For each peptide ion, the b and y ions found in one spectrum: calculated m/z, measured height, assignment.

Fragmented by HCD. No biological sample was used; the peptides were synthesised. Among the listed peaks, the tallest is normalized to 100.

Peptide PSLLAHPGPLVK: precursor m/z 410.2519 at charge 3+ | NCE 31
147.11=36 [y(1)+],
185.09=19 [b(2)+],
246.18=14 [y(2)+],
298.18=15 [b(3)+],
305.70=33 [y(6)++],
310.18=8 [b(6)++],
358.71=1 [b(7)++],
359.27=2 [y(3)+],
374.23=11 [y(7)++],
387.22=20 [b(8)++],
409.75=5 [y(8)++],
411.26=14 [b(4)+],
435.75=3 [b(9)++],
456.32=15 [y(4)+],
466.29=13 [y(9)++],
482.30=20 [b(5)+],
492.29=7 [b(10)++],
513.34=26 [y(5)+],
522.83=8 [y(10)++],
566.35=20 [y(11)++],
610.39=100 [y(6)+],
619.36=16 [b(6)+],
747.45=9 [y(7)+],
773.43=4 [b(8)+],
818.49=14 [y(8)+],
931.57=8 [y(9)+],
983.57=5 [b(10)+]

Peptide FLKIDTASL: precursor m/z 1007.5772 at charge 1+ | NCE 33
132.10=2 [y(1)+],
219.13=4 [y(2)+],
261.16=29 [b(2)+],
389.25=27 [b(3)+],
502.34=100 [b(4)+],
617.37=49 [b(5)+],
718.41=21 [b(6)+],
747.42=34 [y(7)+],
789.45=25 [b(7)+],
876.48=13 [b(8)+]

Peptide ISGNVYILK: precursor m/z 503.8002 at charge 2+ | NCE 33
147.11=18 [y(1)+],
201.12=19 [b(2)+],
260.20=18 [y(2)+],
372.19=2 [b(4)+],
373.28=14 [y(3)+],
471.26=2 [b(5)+],
536.34=21 [y(4)+],
634.32=15 [b(6)+],
635.41=5 [y(5)+],
747.40=4 [b(7)+],
749.46=3 [y(6)+],
806.48=40 [y(7)+],
893.51=100 [y(8)+]